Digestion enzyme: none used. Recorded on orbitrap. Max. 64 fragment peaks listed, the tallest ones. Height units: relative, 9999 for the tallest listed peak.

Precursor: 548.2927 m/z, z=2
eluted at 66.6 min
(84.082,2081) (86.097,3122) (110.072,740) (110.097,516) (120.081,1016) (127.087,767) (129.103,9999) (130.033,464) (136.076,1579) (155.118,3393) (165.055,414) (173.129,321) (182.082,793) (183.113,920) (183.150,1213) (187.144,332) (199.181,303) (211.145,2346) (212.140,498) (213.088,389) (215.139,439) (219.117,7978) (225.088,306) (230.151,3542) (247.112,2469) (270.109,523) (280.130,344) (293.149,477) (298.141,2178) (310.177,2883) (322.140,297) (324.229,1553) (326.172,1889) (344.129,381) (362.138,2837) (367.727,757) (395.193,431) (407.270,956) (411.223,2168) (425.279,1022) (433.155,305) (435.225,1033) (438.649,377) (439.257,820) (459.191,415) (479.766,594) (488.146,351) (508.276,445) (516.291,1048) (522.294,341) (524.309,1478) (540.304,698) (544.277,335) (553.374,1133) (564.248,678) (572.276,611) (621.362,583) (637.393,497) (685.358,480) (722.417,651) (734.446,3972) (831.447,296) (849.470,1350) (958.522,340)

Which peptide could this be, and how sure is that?
1. M[Oxidation]VDPLLTKY (99%)

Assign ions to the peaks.
84.082 -> imm(K-NH3), 86.097 -> imm(L/I), 136.076 -> imm(Y), 182.082 -> y1, 183.113 -> b2-CH4SO, 183.150 -> internal PL-CO, 187.144 -> internal LT-CO, 211.145 -> internal PL, 212.140 -> internal TK-H2O, 213.088 -> internal DP, 215.139 -> internal LT, 219.117 -> a2, 230.151 -> internal TK, 247.112 -> b2, 293.149 -> y2-NH3, 298.141 -> b3-CH4SO, 310.177 -> y2, 324.229 -> internal PLL, 326.172 -> internal DPL, 344.129 -> b3-H2O, 362.138 -> b3, 367.727 -> y6++, 395.193 -> b4-CH4SO, 411.223 -> y3, 425.279 -> internal PLLT, 439.257 -> internal DPLL, 459.191 -> b4, 508.276 -> b5-CH4SO, 516.291 -> precursor-CH4SO++, 524.309 -> y4, 544.277 -> a5, 553.374 -> internal PLLTK, 572.276 -> b5, 621.362 -> b6-CH4SO, 637.393 -> y5, 685.358 -> b6, 734.446 -> y6, 849.470 -> y7

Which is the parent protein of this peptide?
Probable ATP-dependent RNA helicase DHX35 (DHX35, Q9H5Z1), residues 162 to 170.

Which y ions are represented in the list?
y1, y2, y3, y4, y5, y6 and y7.